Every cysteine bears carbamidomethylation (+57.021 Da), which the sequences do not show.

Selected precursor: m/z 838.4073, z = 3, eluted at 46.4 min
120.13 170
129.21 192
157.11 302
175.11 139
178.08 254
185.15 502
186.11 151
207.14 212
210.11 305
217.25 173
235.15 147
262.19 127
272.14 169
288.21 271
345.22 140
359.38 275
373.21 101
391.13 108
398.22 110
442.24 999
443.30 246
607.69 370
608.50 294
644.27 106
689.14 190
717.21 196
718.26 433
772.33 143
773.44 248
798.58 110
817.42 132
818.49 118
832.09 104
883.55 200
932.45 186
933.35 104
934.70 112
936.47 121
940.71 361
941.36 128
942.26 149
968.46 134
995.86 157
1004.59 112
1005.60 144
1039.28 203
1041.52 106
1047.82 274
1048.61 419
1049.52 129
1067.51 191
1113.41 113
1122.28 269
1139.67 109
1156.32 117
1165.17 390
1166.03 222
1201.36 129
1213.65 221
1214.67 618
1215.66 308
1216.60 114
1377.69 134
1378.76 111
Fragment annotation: y3 = 345.22, y4 = 442.24, y7 = 817.42, y8 = 932.45, y11 = 1214.67, y11^2 = 607.69, y12 = 1377.69, y15^2 = 883.55, y16^2 = 940.71, y17^2 = 1004.59, y20^2 = 1165.17, b2 = 185.15, b3 = 272.14, b4^2 = 210.11, y1-H2O = 129.21, b13-H2O^2 = 718.26, a2 = 157.11, immonium F = 120.13, y4 M+1 = 443.30, y8 M+1 = 933.35, y11 M+1 = 1215.66, y12 M+1 = 1378.76
Putative IDs: {"IASFSQNCDIYPGKDFVQ(+0.98)PPTK": 0.95}
Modifications: deamidation on Q18; Chemical formula: C113H169N27O36S; Precursor mass error: +2.2 ppm; Explained intensity: 48%; From protein: Kininogen-1 (KNG1, P01042); Neutral mass: 2512.200 Da; Order not shown by the fragments: I1-A2, C8-I10, P12-K14, F16-Q18, P20-K22

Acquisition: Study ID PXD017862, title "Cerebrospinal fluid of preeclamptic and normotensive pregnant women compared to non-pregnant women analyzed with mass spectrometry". The sample comes from Homo sapiens. CSF (1 mL) taken before anesthetic administration, centrifuged within one hour, stored at -80 °C; label-free LC-MS/MS on an Orbitrap Fusion Lumos. Sample conditions: material: cerebrospinal fluid. enzyme=trypsin. Tandem mass spectra were obtained on Orbitrap Fusion Lumos by means of HCD fragmentation. Fragments were measured at unit resolution, so match them within 0.5 m/z.